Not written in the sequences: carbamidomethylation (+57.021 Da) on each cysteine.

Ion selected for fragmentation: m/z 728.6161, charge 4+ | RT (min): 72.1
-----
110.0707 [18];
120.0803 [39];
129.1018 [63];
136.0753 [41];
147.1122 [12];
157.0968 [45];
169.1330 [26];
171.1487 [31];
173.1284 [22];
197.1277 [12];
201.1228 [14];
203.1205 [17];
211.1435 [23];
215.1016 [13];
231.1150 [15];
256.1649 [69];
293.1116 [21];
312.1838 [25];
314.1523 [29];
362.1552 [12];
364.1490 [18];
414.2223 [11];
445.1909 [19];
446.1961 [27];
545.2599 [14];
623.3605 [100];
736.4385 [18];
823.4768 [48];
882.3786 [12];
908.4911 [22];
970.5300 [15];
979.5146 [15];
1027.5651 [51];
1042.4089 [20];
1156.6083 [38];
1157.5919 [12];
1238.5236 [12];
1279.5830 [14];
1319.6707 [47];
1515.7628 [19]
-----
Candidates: {"GVVVDSGDGVTHICPVYEGFSLPHLTR": "90%"}
PTMs: only the fixed ones
Theoretical neutral mass: 2910.4334 Da
Precursor mass error: +0.6 ppm
Intensity explained: 68%
Backbone bonds with an ion: 8 of 26
From protein: Actin-related protein 2 (ACTR2, P61160)
Protein's organism: Homo sapiens
Measured neutral mass: 2910.435 Da
Stretches of unproven order: G1-V2, V4-V16, G19-F20, P23-R27
Annotated peaks: 110.0707 -> Imm-H; 120.0803 -> Imm-F; 129.1018 -> a2; 136.0753 -> Imm-Y; 157.0968 -> b2; 169.1330 -> int PV-CO; 173.1284 -> int VT-CO; 197.1277 -> int PV; 201.1228 -> int VT; 211.1435 -> int LP; 215.1016 -> int VD; 256.1649 -> b3; 293.1116 -> int YE; 312.1838 -> y5^2; 623.3605 -> y5; 736.4385 -> y6; 823.4768 -> y7; 1027.5651 -> y9; 1156.6083 -> y10; 1319.6707 -> y11

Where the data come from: This sample is of Homo sapiens origin. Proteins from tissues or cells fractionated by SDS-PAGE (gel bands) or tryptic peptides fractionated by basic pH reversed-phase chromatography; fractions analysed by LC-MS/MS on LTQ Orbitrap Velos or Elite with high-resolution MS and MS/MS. Sample conditions: clinical group: histologically normal; time: adult; material: B cells; extract: basic reversed-phase peptide fractionation; method: basic reversed-phase fractionation, LTQ Orbitrap Elite; fraction: 21. Peptide fragmentation: HCD.